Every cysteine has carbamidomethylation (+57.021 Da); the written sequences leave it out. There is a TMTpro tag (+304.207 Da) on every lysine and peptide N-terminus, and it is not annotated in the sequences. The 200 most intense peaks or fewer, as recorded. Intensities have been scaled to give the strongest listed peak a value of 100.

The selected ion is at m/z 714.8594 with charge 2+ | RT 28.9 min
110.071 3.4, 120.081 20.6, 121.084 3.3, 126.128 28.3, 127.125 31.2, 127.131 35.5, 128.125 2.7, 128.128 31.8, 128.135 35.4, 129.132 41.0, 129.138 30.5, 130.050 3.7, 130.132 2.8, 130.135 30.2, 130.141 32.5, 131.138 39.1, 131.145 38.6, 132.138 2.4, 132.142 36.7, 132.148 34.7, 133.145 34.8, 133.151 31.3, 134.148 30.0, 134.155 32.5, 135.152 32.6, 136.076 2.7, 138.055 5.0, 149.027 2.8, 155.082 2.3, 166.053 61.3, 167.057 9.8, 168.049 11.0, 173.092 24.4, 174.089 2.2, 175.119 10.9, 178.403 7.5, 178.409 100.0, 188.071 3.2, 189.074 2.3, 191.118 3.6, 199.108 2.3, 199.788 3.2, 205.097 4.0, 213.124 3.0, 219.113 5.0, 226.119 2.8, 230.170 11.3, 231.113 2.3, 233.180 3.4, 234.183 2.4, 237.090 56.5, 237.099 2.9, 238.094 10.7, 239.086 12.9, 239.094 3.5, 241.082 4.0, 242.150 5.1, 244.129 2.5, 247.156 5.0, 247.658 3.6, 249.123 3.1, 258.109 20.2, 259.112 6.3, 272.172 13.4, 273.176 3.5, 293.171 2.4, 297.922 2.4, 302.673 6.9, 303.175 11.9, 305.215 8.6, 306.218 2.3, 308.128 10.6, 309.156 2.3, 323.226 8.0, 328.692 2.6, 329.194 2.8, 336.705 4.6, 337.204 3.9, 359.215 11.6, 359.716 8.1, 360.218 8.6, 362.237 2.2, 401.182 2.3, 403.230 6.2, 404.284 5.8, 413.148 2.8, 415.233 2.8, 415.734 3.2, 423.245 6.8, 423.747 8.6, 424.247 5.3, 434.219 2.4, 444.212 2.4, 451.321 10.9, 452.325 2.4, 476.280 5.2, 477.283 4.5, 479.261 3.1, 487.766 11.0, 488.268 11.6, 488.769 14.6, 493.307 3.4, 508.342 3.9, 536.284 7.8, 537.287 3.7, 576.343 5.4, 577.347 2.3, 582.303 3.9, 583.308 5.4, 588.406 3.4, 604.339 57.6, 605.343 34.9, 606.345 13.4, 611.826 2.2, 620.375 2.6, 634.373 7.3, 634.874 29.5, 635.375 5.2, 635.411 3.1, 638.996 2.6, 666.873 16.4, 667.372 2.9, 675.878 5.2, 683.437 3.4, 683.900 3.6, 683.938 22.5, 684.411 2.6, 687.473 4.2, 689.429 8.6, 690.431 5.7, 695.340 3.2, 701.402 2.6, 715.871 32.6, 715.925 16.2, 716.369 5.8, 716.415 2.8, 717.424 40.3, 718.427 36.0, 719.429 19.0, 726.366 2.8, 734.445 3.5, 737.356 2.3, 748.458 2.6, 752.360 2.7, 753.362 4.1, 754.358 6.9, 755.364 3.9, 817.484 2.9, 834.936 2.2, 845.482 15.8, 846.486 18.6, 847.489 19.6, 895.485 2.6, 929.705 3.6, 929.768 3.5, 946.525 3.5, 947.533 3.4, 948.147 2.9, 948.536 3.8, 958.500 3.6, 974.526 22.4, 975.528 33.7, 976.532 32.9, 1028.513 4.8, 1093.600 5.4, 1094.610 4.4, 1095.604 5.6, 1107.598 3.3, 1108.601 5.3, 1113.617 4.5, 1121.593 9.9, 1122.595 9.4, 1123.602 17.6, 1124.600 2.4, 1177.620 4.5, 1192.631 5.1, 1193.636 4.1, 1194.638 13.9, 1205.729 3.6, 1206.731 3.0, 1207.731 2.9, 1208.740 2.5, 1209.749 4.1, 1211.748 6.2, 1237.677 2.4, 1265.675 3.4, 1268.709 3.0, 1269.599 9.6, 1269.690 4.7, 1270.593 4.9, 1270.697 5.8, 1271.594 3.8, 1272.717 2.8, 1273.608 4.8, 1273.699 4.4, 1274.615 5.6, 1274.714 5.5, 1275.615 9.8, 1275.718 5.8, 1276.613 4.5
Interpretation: GNQLQEFAAM[+15.9949] - confident
Modified residues: oxidation on M10; Chemical formula: C55[13C]7H98N14[15N]2O20S; Theoretical neutral mass: 1427.7040 Da; Share of listed intensity explained: 54%; Backbone bonds with an ion: 9 of 9; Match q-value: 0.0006; From protein: COP9 signalosome complex subunit 4 (COPS4, Q9BT78); Protein positions: 275-284; Precursor neutral mass: 1427.704 Da
Peak identities:
y1	166.053
y2	237.090
y3	308.128
b1	362.237
b2	476.280
b3	604.339
b4	717.424
b5	845.482
b6	974.526
b7	1121.593
b8	1192.631
y2-CH4SO	173.092
y3-CH4SO	244.129
a3	576.343
a4	689.429
a5	817.484
a6	946.525
a7	1093.600
immonium F	120.081
tag ion	305.215
tag reporter	126.128
tag reporter	127.125
tag reporter	127.131
tag reporter	128.125
tag reporter	128.128
tag reporter	128.135
tag reporter	129.132
tag reporter	129.138
tag reporter	130.132
tag reporter	130.135
tag reporter	130.141
tag reporter	131.138
tag reporter	131.145
tag reporter	132.138
tag reporter	132.142
tag reporter	132.148
tag reporter	133.145
tag reporter	133.151
tag reporter	134.148
tag reporter	134.155
tag reporter	135.152
immonium F+i	121.084
y1+i	167.057
y2+i	238.094
y2+2i	239.094
tag ion+i	306.218
a3+i	577.347
b3+i	605.343
b3+2i	606.345
a4+i	690.431
b4+i	718.427
b4+2i	719.429
a6+i	947.533
a6+2i	948.536
a7+i	1094.610
a7+2i	1095.604
b7+i	1122.595
b8+i	1193.636

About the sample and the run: Sample source (organism): Homo sapiens. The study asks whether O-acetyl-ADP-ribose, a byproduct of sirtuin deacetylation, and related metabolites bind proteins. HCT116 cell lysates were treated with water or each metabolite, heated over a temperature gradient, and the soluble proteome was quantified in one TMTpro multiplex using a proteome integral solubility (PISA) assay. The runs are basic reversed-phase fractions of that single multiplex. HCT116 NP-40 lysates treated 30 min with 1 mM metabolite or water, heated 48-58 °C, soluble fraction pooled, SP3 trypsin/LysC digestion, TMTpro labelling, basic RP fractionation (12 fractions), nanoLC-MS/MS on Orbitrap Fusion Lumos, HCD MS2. The sample: strain: HCT116; material: cell lysate; extract: soluble fraction after 48-58 °C heat gradient; multiplexed treatments: water control, O-acetyl-ADP-ribose, ADP-ribose, nicotinamide, NAD, AMP (1 mM each). The digestion used trypsin. Recorded with HCD fragmentation (instrument: Orbitrap Fusion Lumos).